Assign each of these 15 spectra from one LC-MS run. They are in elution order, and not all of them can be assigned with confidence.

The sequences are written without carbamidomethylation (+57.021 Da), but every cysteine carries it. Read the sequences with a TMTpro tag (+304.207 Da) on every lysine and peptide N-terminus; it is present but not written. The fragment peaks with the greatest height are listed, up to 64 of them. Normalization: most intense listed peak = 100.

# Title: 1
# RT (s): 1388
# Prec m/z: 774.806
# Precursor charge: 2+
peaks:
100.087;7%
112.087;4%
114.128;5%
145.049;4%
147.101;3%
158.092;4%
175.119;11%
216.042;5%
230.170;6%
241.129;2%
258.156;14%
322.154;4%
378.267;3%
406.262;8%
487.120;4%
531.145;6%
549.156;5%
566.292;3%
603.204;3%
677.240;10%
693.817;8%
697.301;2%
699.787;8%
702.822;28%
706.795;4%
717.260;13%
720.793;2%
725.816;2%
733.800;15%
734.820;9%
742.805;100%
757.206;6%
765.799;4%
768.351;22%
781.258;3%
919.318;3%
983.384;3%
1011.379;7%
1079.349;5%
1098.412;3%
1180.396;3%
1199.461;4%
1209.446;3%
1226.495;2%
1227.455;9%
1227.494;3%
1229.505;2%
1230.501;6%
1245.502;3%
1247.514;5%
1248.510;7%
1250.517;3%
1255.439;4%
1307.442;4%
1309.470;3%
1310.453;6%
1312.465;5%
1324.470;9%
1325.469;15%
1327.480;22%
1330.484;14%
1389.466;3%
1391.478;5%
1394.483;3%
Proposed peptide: TCSDY(ph)SEM(ox)R
Confidence in the match: secure
Assigned peaks: imm. R-NH3 (112.087); y1-NH3 (158.092); y1 (175.119); imm. Y(ph) (216.042); y2-CH4SO (258.156); y2 (322.154); a1 (378.267); b1 (406.262); b2 (566.292); y5-CH4SO (717.260); precursor-H3PO4++ (725.816); precursor-CH4SO++ (742.805); precursor-H2O++ (765.799); b4 (768.351); y5 (781.258); y7-CH4SO (919.318); a5 (983.384); b5 (1011.379); y8-CH4SO (1079.349); b6 (1098.412); a7 (1199.461); b7-H2O (1209.446); b7 (1227.455)

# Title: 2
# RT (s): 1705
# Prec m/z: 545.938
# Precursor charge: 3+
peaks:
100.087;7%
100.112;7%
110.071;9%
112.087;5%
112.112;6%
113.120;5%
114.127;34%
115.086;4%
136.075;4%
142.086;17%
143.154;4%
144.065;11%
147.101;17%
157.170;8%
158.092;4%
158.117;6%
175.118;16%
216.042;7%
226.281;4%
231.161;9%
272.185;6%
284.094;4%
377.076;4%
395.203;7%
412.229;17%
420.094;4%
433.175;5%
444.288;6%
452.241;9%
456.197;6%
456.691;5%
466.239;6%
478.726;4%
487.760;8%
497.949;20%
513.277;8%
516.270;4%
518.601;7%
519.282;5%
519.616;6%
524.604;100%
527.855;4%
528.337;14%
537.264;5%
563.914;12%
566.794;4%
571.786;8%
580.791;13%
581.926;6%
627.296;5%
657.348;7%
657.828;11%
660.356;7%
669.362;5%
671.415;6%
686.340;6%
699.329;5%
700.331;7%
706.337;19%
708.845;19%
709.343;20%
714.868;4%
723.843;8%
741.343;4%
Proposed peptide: RLNY(ph)QTPGM(ox)R
Confidence in the match: probable
Assigned peaks: imm. R-NH3 (112.087); imm. Y (136.075); y1-NH3 (158.092); y1 (175.118); imm. Y(ph) (216.042); b1++ (231.161); y4-CH4SO (412.229); b4++ (466.239); precursor-H3PO4+++ (513.277); precursor-CH4SO+++ (524.604); b6-H2O++ (571.786); b6++ (580.791); b8++ (657.828); b3-NH3 (671.415)

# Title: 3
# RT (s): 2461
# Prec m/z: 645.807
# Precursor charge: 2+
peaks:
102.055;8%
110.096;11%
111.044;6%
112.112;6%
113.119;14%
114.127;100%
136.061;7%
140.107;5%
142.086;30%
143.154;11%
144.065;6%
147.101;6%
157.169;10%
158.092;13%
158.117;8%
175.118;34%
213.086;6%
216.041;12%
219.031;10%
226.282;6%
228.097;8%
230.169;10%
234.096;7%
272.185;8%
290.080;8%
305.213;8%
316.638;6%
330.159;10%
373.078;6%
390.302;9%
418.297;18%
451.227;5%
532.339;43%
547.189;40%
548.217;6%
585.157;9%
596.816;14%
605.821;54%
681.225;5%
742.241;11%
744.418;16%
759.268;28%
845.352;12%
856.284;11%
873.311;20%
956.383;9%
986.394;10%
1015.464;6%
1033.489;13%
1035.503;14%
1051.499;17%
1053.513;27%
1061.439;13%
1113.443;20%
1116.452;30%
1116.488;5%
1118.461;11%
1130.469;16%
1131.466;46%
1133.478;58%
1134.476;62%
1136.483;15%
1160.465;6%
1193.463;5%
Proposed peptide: LNPDY(ph)ER
Confidence in the match: secure
Assigned peaks: imm. E (102.055); y1-NH3 (158.092); y1 (175.118); imm. Y(ph) (216.041); intact tag (305.213); a1 (390.302); b1 (418.297); b2 (532.339); y3 (547.189); internal PDY(ph)E (585.157); precursor-H3PO4++ (596.816); y5-NH3 (742.241); b4 (744.418); y5 (759.268); y6-NH3 (856.284); y6 (873.311); b6 (1116.488)

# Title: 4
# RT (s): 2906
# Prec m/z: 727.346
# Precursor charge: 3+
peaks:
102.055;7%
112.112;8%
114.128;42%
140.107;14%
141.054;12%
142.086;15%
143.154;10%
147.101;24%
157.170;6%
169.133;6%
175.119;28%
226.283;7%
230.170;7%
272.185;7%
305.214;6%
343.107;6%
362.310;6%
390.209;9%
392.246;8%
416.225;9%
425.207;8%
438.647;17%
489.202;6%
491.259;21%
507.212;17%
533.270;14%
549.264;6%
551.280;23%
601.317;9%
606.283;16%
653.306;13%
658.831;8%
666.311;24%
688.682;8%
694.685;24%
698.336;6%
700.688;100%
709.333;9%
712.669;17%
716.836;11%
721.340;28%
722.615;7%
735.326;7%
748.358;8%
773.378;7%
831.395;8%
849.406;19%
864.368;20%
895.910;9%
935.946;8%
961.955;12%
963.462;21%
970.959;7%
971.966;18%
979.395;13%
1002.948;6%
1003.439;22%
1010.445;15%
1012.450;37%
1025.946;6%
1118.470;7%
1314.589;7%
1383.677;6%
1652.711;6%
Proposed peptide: SY(ph)LTPVRDEESESQR
Confidence in the match: secure
Assigned peaks: imm. E (102.055); y1 (175.119); intact tag (305.214); y3 (390.209); b1 (392.246); b7++ (601.317); y5 (606.283); b8++ (658.831); y11++ (666.311); precursor-H3PO4+++ (694.685); y12++ (716.836); precursor-H2O+++ (721.340); y6 (735.326); b3 (748.358); y13++ (773.378); b11++ (831.395); b4 (849.406); y7 (864.368); b12++ (895.910); y8 (979.395); y9-NH3 (1118.470); y11-NH3 (1314.589)

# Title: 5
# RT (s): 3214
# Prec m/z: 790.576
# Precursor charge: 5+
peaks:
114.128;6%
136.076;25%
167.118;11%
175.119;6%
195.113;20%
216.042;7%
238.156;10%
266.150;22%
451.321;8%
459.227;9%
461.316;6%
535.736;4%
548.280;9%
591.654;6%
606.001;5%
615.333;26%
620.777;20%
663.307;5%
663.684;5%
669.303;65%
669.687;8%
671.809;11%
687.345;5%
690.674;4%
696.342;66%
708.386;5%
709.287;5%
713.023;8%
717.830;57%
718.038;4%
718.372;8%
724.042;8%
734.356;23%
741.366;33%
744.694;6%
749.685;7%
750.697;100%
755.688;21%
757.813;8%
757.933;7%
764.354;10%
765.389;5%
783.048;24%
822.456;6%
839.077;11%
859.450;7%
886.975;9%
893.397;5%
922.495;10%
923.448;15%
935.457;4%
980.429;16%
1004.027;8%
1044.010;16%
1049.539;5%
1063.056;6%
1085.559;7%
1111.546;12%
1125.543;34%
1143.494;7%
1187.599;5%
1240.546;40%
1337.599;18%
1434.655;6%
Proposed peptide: RPHKEEEEEAY(ph)YPPAPPPYSETDSQASR
Confidence in the match: favoured
Close rivals: RPHKEEEEEAYY(ph)PPAPPPYSETDSQASR (outside chance)
Assigned peaks (best match): imm. Y (136.076); internal PP-CO (167.118); y1 (175.119); internal PP (195.113); imm. Y(ph) (216.042); internal PPA (266.150); b1 (461.316); y5 (548.280); b9+++ (591.654); b10+++ (615.333); y11++ (620.777); y6 (663.307); y12++ (669.303); b11+++ (696.342); y13++ (717.830); b12+++ (750.697); b7++ (757.933); y7 (764.354); b13+++ (783.048); b8++ (822.456); b15+++ (839.077); b9++ (886.975); y8 (893.397); b10++ (922.495); y9 (980.429); b11++ (1044.010); b12++ (1125.543); y10 (1143.494); y11 (1240.546); y12 (1337.599); y13 (1434.655)

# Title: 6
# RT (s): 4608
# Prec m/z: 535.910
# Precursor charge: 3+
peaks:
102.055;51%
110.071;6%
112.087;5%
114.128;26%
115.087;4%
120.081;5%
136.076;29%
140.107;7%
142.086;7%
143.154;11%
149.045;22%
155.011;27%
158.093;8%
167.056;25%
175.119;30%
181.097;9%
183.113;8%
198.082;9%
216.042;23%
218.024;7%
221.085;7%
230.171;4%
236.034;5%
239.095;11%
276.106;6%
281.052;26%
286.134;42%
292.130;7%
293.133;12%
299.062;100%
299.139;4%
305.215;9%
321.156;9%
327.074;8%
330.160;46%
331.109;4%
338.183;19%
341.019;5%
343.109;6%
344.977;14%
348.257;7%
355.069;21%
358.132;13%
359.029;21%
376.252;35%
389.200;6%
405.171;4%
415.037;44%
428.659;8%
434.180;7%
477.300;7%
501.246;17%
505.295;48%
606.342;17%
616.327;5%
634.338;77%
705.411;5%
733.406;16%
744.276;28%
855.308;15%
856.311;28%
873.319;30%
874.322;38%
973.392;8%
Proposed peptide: AEEVEY(ph)YYR
Confidence in the match: secure
Assigned peaks: imm. E (102.055); imm. R-NH3 (112.087); imm. Y (136.076); y1-NH3 (158.093); y1 (175.119); imm. Y(ph) (216.042); intact tag (305.215); y2-NH3 (321.156); y2 (338.183); a1 (348.257); b1 (376.252); a2 (477.300); y3 (501.246); b2 (505.295); a3 (606.342); b3-H2O (616.327); b3 (634.338); a4 (705.411); b4 (733.406); y4 (744.276); y5-H2O (855.308); y5 (873.319)

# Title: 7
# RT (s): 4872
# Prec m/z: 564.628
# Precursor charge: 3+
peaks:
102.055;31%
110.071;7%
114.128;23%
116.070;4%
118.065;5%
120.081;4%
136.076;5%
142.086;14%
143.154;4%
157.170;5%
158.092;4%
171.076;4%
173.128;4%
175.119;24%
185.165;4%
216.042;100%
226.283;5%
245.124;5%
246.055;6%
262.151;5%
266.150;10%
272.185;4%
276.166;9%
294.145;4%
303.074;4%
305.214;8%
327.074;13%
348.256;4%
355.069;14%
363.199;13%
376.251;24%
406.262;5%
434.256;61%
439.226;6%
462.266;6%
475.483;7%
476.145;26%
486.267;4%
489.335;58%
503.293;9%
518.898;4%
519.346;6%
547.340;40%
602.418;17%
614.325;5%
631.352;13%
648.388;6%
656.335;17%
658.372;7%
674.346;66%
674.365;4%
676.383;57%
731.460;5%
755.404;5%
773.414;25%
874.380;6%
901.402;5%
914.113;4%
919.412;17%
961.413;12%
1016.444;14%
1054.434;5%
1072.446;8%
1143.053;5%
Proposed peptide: ALIESY(ph)QNLTR
Confidence in the match: secure
Assigned peaks: imm. E (102.055); imm. Y (136.076); y1-NH3 (158.092); y1 (175.119); imm. Y(ph) (216.042); y2 (276.166); intact tag (305.214); a1 (348.256); b1 (376.251); y4-NH3 (486.267); b2 (489.335); y4 (503.293); b3 (602.418); y5-NH3 (614.325); y5 (631.352); b4 (731.460); y6 (874.380); y7 (961.413); y8-H2O (1072.446)

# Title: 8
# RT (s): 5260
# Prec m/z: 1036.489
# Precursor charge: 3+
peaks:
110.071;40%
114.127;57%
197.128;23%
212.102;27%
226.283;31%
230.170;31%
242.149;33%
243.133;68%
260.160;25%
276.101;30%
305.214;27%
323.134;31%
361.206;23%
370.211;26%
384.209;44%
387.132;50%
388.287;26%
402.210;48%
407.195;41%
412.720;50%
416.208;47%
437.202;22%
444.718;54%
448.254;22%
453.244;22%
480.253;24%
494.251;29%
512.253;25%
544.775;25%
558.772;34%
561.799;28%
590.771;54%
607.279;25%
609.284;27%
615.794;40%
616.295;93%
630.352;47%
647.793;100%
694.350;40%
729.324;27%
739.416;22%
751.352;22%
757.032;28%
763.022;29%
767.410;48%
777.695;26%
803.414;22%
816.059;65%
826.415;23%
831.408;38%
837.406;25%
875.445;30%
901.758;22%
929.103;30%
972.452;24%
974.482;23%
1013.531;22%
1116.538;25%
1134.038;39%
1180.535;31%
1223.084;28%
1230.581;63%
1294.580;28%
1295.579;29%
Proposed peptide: M(ox)QNHGYENPTY(ph)KYLEQM(ox)QI
Confidence in the match: uncertain
Close rivals: M(ox)QNHGYENPTYKY(ph)LEQM(ox)QI (outside chance); M(ox)QNHGYENPT(ph)YKYLEQM(ox)QI (outside chance)
Assigned peaks (best match): imm. H (110.071); y2-H2O (242.149); y2-NH3 (243.133); y2 (260.160); intact tag (305.214); y3 (407.195); b4++ (416.208); b5++ (444.718); b7++ (590.771); b3-CH4SO (630.352); b8++ (647.793); b3 (694.350); b4-CH4SO (767.410); a4 (803.414); b4 (831.408); b7-CH4SO (1116.538); b7 (1180.535); b8-CH4SO (1230.581); b8 (1294.580); b8 isotope (1295.579)

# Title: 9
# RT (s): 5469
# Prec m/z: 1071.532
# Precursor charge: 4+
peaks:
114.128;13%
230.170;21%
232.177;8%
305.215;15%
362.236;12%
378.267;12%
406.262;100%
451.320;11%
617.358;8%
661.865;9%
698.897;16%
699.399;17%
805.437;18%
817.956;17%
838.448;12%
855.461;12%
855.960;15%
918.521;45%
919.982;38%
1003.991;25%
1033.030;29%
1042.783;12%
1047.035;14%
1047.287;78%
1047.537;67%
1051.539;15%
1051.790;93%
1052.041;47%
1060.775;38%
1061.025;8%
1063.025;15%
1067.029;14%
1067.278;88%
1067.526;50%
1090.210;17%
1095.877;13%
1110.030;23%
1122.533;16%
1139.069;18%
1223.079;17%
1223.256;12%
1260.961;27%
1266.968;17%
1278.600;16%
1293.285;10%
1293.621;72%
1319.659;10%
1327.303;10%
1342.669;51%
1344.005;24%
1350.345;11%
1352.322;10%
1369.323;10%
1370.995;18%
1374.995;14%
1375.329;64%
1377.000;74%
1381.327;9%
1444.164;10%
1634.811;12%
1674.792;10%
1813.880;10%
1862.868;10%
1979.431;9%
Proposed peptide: TPNSTLPPAGRPSEEPEPDY(ph)EAIQTLNREEEK
Confidence in the match: probable
Assigned peaks: intact tag (305.215); a1 (378.267); b1 (406.262); y1 (451.320); b3 (617.358); y8++ (661.865); b11++ (698.897); b11++ isotope (699.399); b5 (805.437); y11++ (817.956); y4 (838.448); b14++ (855.461); b14++ isotope (855.960); b6 (918.521); b15++ (919.982); y13++ (1003.991); b17++ (1033.030); precursor-H3PO4++++ (1047.035); precursor-H2O++++ (1067.029); precursor-NH3++++ (1067.278); precursor-NH3++++ isotope (1067.526); y15++ (1110.030); y26+++ (1122.533); b19++ (1139.069); y17++ (1223.079); y18-H2O++ (1278.600); y31+++ (1293.285); y21++ (1444.164); y26-NH3++ (1674.792)

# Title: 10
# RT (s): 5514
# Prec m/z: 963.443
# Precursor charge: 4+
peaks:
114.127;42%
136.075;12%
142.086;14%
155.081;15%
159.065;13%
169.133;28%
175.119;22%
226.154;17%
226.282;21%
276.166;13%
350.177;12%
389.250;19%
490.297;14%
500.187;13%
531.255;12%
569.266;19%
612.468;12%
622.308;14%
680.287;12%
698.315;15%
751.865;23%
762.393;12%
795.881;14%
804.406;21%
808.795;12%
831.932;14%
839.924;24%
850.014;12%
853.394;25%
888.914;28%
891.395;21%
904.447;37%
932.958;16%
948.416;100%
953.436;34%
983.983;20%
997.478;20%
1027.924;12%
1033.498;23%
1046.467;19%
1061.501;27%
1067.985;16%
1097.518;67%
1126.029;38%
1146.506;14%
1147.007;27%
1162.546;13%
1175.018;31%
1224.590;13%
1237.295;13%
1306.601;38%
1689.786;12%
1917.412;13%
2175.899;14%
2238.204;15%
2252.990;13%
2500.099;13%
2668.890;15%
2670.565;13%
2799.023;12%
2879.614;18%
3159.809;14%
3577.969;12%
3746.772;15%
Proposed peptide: S(ph)HSLSRPGPTEGDAEGEAEGPVGSTLGSY(ph)ATLTR
Confidence in the match: uncertain
Close rivals: SHS(ph)LSRPGPTEGDAEGEAEGPVGSTLGSY(ph)ATLTR (outside chance); SHSLS(ph)RPGPTEGDAEGEAEGPVGSTLGSY(ph)ATLTR (outside chance); SHSLSRPGPT(ph)EGDAEGEAEGPVGSTLGSY(ph)ATLTR (outside chance)
Assigned peaks (best match): imm. Y (136.075); internal PG (155.081); y1 (175.119); y2 (276.166); y3 (389.250); y4 (490.297); y9++ (531.255); b13+++ (569.266); y14++ (751.865); b12++ (795.881); b13-H3PO4++ (804.406); b14-H3PO4++ (839.924); b13++ (853.394); b14++ (888.914); y7 (891.395); b15-H3PO4++ (904.447); b16-H3PO4++ (932.958); y8 (948.416); b15++ (953.436); b17-H3PO4++ (997.478); b17++ (1046.467); y9 (1061.501); b19-H3PO4++ (1097.518); b20-H3PO4++ (1126.029); b19++ (1146.506); b19++ isotope (1147.007); y10 (1162.546); b20++ (1175.018); y12 (1306.601)

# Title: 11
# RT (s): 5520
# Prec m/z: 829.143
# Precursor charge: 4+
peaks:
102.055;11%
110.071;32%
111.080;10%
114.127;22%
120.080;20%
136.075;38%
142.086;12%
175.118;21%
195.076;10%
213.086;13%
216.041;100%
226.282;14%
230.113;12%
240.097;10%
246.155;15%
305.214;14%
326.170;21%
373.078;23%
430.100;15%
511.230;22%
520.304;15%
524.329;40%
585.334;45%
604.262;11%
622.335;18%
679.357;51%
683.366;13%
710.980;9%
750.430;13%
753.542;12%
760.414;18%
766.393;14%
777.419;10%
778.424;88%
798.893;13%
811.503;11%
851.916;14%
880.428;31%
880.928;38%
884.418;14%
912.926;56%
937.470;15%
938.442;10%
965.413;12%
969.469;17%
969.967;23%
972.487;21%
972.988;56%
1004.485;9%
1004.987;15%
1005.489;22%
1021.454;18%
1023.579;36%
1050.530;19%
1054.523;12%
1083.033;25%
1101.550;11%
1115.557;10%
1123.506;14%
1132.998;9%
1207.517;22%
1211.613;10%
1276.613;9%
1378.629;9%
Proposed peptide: TTDGVY(ph)EGVAIGGDRYPGSTFM(ox)DHVLR
Confidence in the match: probable
Assigned peaks: imm. E (102.055); imm. H (110.071); imm. F (120.080); imm. Y (136.075); y1 (175.118); imm. Y(ph) (216.041); intact tag (305.214); internal Y(ph)EG (430.100); y4 (524.329); b3 (622.335); b4 (679.357); a5 (750.430); b5-H2O (760.414); b5 (778.424); b15++ (938.442); y18-CH4SO++ (972.487); y18++ (1004.485); y18++ isotope (1004.987); y18++ 2nd isotope (1005.489); b6 (1021.454); b8 (1207.517); y11-CH4SO (1211.613)

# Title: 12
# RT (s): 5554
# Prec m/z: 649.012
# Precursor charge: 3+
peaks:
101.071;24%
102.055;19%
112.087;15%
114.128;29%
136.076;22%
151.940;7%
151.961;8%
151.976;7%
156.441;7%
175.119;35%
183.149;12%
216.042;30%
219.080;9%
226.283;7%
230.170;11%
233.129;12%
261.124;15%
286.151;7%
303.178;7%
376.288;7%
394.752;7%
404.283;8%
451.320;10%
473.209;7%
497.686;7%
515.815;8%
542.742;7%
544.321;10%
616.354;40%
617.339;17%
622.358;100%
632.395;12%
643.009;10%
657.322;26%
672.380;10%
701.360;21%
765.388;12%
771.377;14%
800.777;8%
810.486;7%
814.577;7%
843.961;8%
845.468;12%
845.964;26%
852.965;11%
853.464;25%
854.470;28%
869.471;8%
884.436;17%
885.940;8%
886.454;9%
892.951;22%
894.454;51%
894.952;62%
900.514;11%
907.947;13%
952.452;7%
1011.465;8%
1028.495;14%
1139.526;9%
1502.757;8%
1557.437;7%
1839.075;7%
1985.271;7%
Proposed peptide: VIDRELY(ph)QQLQR
Confidence in the match: secure
Assigned peaks: imm. Q (101.071); imm. E (102.055); imm. R-NH3 (112.087); imm. Y (136.076); y1 (175.119); imm. Y(ph) (216.042); y2-NH3 (286.151); y2 (303.178); a1 (376.288); b4++ (394.752); b1 (404.283); b6++ (515.815); y4 (544.321); precursor-H3PO4+++ (616.354); b3 (632.395); precursor-H2O+++ (643.009); y9++ (657.322); y5 (672.380); b8++ (701.360); b9++ (765.388); y11++ (771.377); b5-NH3 (900.514); y7-NH3 (1011.465); y7 (1028.495); y8-H2O (1139.526)

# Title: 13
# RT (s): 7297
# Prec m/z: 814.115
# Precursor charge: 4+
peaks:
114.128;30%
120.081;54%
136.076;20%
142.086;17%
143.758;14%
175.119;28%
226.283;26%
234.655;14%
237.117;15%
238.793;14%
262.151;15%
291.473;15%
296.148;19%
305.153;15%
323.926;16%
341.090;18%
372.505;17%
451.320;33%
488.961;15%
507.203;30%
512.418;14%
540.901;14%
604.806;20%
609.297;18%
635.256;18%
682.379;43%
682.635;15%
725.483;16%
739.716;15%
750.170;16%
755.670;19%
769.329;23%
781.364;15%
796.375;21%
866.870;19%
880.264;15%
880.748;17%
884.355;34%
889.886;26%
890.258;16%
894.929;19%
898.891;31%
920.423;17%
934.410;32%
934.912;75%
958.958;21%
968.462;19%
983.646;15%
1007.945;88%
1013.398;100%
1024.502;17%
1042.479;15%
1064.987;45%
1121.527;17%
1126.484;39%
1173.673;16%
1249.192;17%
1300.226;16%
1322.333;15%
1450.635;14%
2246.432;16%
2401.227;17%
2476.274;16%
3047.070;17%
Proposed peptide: CSGCDEIIFAEDY(ph)QRVEDLAWHR
Confidence in the match: probable
Assigned peaks: imm. F (120.081); imm. Y (136.076); y1 (175.119); b3 (609.297); y5 (682.379); b4 (769.329); b5 (884.355); y13-H2O++ (889.886); y13++ (898.891); y14++ (934.410); y15++ (1007.945); b6 (1013.398); b7 (1126.484)

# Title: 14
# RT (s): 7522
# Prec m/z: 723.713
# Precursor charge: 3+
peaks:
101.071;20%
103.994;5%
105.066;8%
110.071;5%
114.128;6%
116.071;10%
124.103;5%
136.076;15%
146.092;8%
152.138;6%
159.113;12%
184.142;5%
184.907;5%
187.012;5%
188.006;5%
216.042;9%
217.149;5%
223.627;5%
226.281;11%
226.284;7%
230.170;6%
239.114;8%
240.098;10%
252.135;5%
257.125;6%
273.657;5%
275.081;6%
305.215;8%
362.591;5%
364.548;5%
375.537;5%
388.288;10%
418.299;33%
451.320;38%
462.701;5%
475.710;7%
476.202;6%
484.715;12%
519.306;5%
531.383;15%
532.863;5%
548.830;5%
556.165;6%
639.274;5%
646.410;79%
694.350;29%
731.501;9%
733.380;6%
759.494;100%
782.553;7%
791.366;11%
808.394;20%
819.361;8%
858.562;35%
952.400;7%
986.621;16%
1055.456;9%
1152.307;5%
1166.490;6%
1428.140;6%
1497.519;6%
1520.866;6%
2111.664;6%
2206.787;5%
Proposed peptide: LLDLVQQSCNY(ph)K
Confidence in the match: secure
Assigned peaks: imm. Q (101.071); imm. Y (136.076); imm. Y(ph) (216.042); internal QQ (257.125); internal CN (275.081); intact tag (305.215); b1 (418.299); y1 (451.320); y4-NH3++ (476.202); y4++ (484.715); b2 (531.383); b3 (646.410); y2 (694.350); a4 (731.501); b4 (759.494); y3-NH3 (791.366); y3 (808.394); b5 (858.562); b6 (986.621); y5 (1055.456); y6-NH3 (1166.490)

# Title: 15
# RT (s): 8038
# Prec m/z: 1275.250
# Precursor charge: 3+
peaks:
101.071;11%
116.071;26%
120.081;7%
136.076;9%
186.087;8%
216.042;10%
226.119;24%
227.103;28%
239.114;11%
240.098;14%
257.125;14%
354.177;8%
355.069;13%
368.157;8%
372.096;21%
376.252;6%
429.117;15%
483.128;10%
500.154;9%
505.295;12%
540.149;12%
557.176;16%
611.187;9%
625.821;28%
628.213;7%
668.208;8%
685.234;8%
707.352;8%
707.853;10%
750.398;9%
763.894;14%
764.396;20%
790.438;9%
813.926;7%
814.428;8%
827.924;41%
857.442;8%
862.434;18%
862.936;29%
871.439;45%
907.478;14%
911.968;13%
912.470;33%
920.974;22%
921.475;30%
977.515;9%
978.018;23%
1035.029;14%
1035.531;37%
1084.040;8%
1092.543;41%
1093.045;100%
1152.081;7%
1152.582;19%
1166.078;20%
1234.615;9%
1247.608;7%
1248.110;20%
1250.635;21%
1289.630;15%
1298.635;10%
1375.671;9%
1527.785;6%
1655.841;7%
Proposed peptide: AEERPTFDYLQSVLDDFYTATEGQY(ph)QQQP
Confidence in the match: probable
Close rivals: AEERPTFDYLQSVLDDFY(ph)TATEGQYQQQP (outside chance)
Assigned peaks (best match): imm. Q (101.071); y1 (116.071); imm. F (120.081); imm. Y (136.076); internal GQ (186.087); imm. Y(ph) (216.042); y2-H2O (226.119); y2-NH3 (227.103); internal QQ (257.125); y3-H2O (354.177); internal QY(ph) (372.096); b1 (376.252); internal GQY(ph) (429.117); internal QY(ph)Q (500.154); b2 (505.295); internal GQY(ph)Q (557.176); b8++ (625.821); internal QY(ph)QQ (628.213); b9++ (707.352); b9++ isotope (707.853); b10++ (763.894); b10++ isotope (764.396); b4 (790.438); b11++ (827.924); b12-H2O++ (862.434); b12-H2O++ isotope (862.936); b12++ (871.439); b13-H2O++ (911.968); b13++ (920.974); b13++ isotope (921.475); b14++ (977.515); b15++ (1035.029); b16++ (1092.543); b16++ isotope (1093.045); b17++ (1166.078); b18++ (1247.608); b8 (1250.635); b19-NH3++ (1289.630); b21-NH3++ (1375.671)

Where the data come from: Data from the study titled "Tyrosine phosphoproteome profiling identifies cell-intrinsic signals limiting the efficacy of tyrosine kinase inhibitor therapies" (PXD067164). The analysed material came from Homo sapiens. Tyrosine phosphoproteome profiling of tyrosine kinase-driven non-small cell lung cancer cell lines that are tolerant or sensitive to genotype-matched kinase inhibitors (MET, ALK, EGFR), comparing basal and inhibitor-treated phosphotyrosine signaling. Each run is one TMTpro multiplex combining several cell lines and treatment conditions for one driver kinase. Experimental condition: material: cultured cancer cells; medium: RPMI-1640 with 10% FBS; extract: phosphotyrosine peptide immunoprecipitation then Fe-NTA enrichment. Peptides were generated by digestion with trypsin. Instrument and fragmentation method: Orbitrap Exploris 480, HCD.